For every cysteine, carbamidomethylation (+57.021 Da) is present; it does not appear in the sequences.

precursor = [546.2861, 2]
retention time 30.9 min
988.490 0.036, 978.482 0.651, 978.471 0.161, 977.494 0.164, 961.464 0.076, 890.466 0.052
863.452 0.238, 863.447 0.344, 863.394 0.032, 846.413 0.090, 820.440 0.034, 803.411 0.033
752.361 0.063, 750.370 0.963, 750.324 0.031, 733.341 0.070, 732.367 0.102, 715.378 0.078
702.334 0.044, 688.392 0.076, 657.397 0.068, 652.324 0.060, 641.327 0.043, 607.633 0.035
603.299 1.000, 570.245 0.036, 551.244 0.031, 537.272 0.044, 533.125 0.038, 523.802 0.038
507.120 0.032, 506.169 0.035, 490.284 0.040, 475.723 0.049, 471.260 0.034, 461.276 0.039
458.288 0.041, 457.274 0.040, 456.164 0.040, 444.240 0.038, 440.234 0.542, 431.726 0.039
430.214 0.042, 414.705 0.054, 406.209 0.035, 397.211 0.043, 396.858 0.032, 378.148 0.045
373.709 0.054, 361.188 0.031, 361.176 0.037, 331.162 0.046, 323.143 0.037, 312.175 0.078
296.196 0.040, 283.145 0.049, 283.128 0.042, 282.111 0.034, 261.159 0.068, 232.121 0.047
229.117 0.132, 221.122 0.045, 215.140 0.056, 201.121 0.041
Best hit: IDLFYQHR - 99%
Mods: none
Chemical formula: C51H74N14O13
Matched intensity: 60%
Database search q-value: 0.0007
Taxon: Caulobacter vibrioides
Specificity: one end was not made by the enzyme
Order not fixed by the main ion series: H7-R8
Peak assignments:
| m/z | ion |
|---|---|
| 201.121 | a2 |
| 229.117 | b2 |
| 261.159 | LF internal |
| 312.175 | y2 |
| 440.234 | y3 |
| 471.260 | b4-H2O |
| 537.272 | p-H2O++ |
| 603.299 | y4 |
| 652.324 | b5 |
| 733.341 | y5-NH3 |
| 750.370 | y5 |
| 846.413 | y6-NH3 |
| 863.452 | y6 |
| 961.464 | y7-NH3 |
| 978.482 | y7 |

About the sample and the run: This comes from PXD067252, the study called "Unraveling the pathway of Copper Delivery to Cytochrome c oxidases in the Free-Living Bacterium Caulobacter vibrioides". The sample originates from Caulobacter vibrioides NA1000. Recorded for this sample: strain: NA1000; material: whole cells. Enzyme: trypsin. Spectrometer: timsTOF Pro.